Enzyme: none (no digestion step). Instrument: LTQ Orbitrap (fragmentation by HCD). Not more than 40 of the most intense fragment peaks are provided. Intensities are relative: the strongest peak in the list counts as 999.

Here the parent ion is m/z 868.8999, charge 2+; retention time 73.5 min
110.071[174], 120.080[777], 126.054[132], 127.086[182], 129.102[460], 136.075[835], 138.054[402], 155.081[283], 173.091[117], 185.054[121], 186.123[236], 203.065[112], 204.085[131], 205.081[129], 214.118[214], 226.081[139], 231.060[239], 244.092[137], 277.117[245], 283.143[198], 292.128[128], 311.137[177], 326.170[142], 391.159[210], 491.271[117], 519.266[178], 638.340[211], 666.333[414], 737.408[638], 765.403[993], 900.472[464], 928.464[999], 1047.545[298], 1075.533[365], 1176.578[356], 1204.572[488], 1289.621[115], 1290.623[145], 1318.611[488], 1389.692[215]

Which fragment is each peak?
205.081: y(2) +DA, 519.266: b(5), 666.333: b(6) +F, 765.403: b(7) +V, 928.464: b(8) +Y, 1075.533: b(9) +F, 1204.572: b(10) +E, 1318.611: b(11) +N, 491.271: a(5), 638.340: a(6), 737.408: a(7), 900.472: a(8), 1176.578: a(10), 1290.623: a(11), 186.123: int(NV-CO), 203.065: int(DD-CO), 214.118: int(NV), 226.081: int(EN-H2O), 231.060: int(DD), 244.092: int(EN), 277.117: int(FE), 283.143: int(YF-CO), 311.137: int(YF), 391.159: int(FEN), 120.080: immonium F, 136.075: immonium Y

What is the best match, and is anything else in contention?
SRGFAFVYFENVDDA 99%

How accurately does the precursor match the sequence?
Calculation gives m/z 868.8994, hence an error of +0.6 ppm.

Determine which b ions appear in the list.
b5, b6, b7, b8, b9, b10 and b11.

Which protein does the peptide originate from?
Transformer-2 protein homolog beta (TRA2B, P62995), residues 158 to 172.